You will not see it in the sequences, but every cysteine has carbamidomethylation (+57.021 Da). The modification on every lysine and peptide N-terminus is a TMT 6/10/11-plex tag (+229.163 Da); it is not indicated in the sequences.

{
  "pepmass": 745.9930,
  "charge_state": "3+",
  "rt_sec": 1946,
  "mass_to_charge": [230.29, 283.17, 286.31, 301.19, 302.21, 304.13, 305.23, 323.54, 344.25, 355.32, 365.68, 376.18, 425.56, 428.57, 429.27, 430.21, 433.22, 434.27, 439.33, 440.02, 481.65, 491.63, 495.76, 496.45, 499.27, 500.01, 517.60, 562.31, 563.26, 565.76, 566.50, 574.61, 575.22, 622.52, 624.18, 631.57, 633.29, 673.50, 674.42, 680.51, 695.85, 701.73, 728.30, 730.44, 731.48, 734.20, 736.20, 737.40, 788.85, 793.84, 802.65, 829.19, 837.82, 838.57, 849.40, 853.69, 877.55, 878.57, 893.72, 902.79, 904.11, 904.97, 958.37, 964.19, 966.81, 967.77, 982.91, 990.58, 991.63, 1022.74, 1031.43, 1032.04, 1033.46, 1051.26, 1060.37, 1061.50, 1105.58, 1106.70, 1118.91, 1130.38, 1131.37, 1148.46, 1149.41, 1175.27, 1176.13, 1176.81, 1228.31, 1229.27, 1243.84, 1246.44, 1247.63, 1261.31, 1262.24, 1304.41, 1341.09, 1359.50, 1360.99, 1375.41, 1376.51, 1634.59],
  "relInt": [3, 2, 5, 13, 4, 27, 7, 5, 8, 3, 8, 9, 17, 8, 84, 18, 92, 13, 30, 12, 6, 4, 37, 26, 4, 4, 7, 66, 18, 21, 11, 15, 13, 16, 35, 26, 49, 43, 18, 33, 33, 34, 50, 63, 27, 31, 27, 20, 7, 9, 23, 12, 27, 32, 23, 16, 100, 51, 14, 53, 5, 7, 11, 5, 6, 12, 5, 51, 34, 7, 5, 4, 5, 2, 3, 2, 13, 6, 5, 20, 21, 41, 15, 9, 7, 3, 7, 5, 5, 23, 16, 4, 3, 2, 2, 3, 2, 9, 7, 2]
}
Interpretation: AQPFGFIDS[Phospho]DTDAEEER
Match probability: 0.98
Theoretical neutral mass: 2234.9572 Da
Error: -0.0 ppm
Matched intensity: 69%
Cleavages seen: 13 of 16
Protein match: Mediator of DNA damage checkpoint protein 1 (MDC1, Q14676)
Taxon: Homo sapiens
Neutral mass: 2234.957 Da
Peak assignments: y2 = 304.13, y3 = 433.22, y4 = 562.31, y5 = 633.29, y7 = 849.40, y9 = 1131.37, y9 2+ = 566.50, y10 = 1246.44, y10 2+ = 624.18, y11 = 1359.50, y11 2+ = 680.51, b1 = 301.19, b2 = 429.27, b4 = 673.50, b5 = 730.44, b6 = 877.55, b6 2+ = 439.33, b7 = 990.58, b7 2+ = 495.76, b8 = 1105.58, b12 2+ = 802.65, b13 2+ = 837.82, b14 2+ = 902.79, b16 2+ = 1031.43, y9-H3PO4 = 1033.46, y10-H3PO4 = 1148.46, y11-H3PO4 2+ = 631.57, b11-H3PO4 2+ = 695.85, b13-H3PO4 2+ = 788.85, b14-H3PO4 2+ = 853.69, b5 2+ or y6-H2O 2+ = 365.68, b12-H2O 2+ or b12-NH3 2+ = 793.84, b2 iso1 = 430.21, y3 iso1 = 434.27, y4 iso1 = 563.26, b4 iso1 = 674.42, b5 iso1 = 731.48, b6 iso1 = 878.57, b7 iso1 = 991.63, b8 iso1 = 1106.70, y10-H3PO4 iso1 = 1149.41, y10 iso1 = 1247.63

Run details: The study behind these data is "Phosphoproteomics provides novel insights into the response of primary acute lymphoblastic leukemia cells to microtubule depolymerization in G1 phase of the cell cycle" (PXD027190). Derived from Homo sapiens. Sample conditions: strain: ALL-5 primary acute lymphoblastic leukemia cells; material: cells (G1 phase, elutriated); health: acute lymphoblastic leukemia; medium: Iscove's Modified Dulbecco's Medium with supplements; extract: phosphopeptide enriched (TiO2 and Fe-NTA). enzyme=trypsin. The mass spectrometer was Orbitrap Fusion Lumos. Expect fragment mass errors of up to 0.5 m/z.